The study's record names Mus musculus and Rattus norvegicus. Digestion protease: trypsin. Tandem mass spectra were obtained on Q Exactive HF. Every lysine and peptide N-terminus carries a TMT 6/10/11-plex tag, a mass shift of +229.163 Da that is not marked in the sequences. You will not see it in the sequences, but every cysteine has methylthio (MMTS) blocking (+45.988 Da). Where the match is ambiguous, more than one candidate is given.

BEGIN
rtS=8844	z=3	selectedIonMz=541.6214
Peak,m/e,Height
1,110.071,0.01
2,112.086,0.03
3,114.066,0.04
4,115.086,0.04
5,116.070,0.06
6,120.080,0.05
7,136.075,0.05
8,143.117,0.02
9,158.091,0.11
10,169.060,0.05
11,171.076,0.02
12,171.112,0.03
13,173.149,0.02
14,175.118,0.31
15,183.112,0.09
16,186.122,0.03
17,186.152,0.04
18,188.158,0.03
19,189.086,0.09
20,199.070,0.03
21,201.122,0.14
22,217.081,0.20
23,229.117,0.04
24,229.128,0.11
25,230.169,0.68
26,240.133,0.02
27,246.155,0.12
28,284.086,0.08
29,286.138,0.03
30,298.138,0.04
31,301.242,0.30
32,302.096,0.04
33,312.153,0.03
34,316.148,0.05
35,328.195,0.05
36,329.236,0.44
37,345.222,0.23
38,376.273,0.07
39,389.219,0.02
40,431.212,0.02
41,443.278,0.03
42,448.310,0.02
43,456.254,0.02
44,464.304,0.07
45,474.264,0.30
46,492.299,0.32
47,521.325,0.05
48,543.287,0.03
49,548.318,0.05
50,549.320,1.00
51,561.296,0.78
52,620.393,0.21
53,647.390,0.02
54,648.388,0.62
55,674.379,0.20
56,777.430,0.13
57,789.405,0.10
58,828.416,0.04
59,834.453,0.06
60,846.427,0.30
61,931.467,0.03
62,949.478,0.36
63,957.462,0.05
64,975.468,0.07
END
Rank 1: VYGVEGDLSEVAR [99%]
Mods: only the fixed ones; Calculated mass: 1621.8514 Da; Precursor error: -5.6 ppm; Matched intensity: 92%; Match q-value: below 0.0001; Measured neutral mass: 1621.842 Da; Residues the ladder does not order: none
Ions assigned: 112.086 = imm(R-NH3), 136.075 = imm(Y), 143.117 = internal VA-CO, 158.091 = y1-NH3, 171.112 = internal VA, 175.118 = y1, 183.112 = internal LS-H2O, 189.086 = internal SE-CO, 199.070 = internal SE-H2O, 201.122 = internal LS, 217.081 = internal SE, 229.117 = internal VE, 229.128 = y2-NH3, 230.169 = tag ion, 246.155 = y2, 284.086 = internal EGD-H2O, 286.138 = internal GVE, 298.138 = internal DLS-H2O, 301.242 = a1, 302.096 = internal EGD, 316.148 = internal DLS, 328.195 = y3-NH3, 329.236 = b1, 345.222 = y3, 456.254 = y4-H2O, 464.304 = a2, 474.264 = y4, 492.299 = b2, 521.325 = a3, 543.287 = y5-H2O, 549.320 = b3, 561.296 = y5, 620.393 = a4, 648.388 = b4, 674.379 = y6, 777.430 = b5, 789.405 = y7, 828.416 = y8-H2O, 834.453 = b6, 846.427 = y8, 931.467 = b7-H2O, 949.478 = b7, 957.462 = y9-H2O, 975.468 = y9